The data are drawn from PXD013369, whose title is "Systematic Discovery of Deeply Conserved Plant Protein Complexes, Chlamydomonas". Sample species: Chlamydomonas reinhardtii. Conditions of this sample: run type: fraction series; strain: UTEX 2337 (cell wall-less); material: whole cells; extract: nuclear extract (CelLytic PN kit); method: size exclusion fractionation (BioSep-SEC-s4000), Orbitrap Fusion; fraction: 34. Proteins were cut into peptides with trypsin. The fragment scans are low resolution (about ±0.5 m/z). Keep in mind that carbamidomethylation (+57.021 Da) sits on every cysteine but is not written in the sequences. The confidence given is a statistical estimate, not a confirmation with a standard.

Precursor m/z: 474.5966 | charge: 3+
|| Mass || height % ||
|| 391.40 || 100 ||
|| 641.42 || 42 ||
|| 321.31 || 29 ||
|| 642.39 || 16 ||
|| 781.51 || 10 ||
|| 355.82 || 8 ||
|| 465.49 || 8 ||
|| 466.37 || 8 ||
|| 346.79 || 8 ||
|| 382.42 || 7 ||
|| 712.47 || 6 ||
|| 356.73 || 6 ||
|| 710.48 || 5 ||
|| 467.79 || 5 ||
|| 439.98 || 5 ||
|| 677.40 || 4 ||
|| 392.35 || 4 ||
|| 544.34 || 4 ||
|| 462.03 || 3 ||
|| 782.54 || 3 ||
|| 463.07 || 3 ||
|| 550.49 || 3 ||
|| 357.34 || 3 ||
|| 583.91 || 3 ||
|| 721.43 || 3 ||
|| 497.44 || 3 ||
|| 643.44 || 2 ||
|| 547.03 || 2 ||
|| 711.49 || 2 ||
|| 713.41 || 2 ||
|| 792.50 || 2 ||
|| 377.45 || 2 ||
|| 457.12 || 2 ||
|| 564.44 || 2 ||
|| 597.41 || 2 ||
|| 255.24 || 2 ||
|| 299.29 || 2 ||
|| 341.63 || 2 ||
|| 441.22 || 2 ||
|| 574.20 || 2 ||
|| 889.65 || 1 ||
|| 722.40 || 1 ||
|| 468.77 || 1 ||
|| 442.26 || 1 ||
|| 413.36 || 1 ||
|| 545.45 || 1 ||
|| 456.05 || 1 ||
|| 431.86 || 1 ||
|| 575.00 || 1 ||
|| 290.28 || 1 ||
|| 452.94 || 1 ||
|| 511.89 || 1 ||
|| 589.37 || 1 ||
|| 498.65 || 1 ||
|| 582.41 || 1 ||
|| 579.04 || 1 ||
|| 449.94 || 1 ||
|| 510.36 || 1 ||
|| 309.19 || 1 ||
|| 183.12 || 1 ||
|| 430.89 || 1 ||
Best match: RPGQASLAPPAAASK (0.90)
Mods: none
Theoretical neutral mass: 1420.7787 Da
Backbone bonds with an ion: 3 of 14
Observed mass: 1420.768 Da
Annotation: 321.31 is y7^2, 346.79 is b7-H2O^2, 355.82 is b7^2, 391.40 is b8^2, 439.98 is b9^2, 544.34 is y6, 545.45 is y6 13C, 641.42 is y7, 642.39 is y7 13C, 710.48 is b7, 711.49 is b7 13C, 712.47 is y8, 713.41 is y8 13C, 781.51 is b8, 782.54 is b8 13C